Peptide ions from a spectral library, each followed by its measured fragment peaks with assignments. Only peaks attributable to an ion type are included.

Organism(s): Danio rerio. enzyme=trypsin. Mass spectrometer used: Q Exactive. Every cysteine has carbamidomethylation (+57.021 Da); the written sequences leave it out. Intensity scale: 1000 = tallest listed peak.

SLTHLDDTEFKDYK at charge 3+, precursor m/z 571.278
120.081[1000] "imm(F)"
129.102[428] "y1-18"
130.086[131] "y1-17"
136.075[145] "imm(Y)"
147.113[227] "y1"
173.128[504] "a2"
201.123[202] "b2"
239.114[190] "internal-TH"
251.150[60] "internal-HL"
276.170[61] "internal-FK"
292.165[58] "y2-18"
310.175[402] "y2"
352.199[66] "internal-LTH"
391.197[83] "internal-FKD"
425.201[92] "y3"
439.232[61] "b4"
481.204[50] "internal-HLDD"
552.317[60] "b5"
553.299[71] "y4"
700.363[103] "y5"
782.365[72] "b7"
1273.592[48] "y10"
Probability correct: 0.99